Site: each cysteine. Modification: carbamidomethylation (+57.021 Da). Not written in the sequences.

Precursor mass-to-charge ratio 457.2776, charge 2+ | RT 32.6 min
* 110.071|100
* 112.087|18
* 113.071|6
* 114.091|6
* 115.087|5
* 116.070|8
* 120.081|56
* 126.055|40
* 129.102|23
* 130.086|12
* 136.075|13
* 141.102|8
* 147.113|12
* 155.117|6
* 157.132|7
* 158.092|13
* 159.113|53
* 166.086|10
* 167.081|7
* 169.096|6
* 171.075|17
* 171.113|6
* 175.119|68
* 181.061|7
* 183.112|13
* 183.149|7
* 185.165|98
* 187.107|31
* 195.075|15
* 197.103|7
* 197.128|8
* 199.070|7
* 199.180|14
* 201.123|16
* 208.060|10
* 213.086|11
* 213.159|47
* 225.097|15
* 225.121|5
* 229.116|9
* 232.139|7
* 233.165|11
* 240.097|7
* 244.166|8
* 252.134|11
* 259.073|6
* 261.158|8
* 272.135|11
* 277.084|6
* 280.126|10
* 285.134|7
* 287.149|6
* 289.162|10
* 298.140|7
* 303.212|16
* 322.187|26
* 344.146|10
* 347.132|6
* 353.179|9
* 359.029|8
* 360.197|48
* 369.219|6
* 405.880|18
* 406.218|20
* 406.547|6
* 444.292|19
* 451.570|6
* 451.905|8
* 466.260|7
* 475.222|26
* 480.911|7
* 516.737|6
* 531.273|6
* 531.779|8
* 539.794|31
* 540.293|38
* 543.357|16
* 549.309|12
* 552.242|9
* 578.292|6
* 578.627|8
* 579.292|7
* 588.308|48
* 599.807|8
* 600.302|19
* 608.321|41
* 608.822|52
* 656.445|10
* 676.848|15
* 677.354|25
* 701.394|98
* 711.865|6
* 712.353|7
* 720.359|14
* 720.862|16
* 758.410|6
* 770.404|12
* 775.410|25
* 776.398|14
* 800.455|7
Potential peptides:
1) IVLLDQGR: 50%
2) LVLLDQGR: 50%
Observed mass: 912.541 Da
Peaks accounted for for the first candidate:
112.087 imm. R-NH3
158.092 y1-NH3
175.119 y1
185.165 a2
213.159 b2
232.139 y2
360.197 y3
475.222 y4
588.308 y5
701.394 y6
800.455 y7

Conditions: Digested with trypsin. Which instrument and fragmentation? Q Exactive and HCD.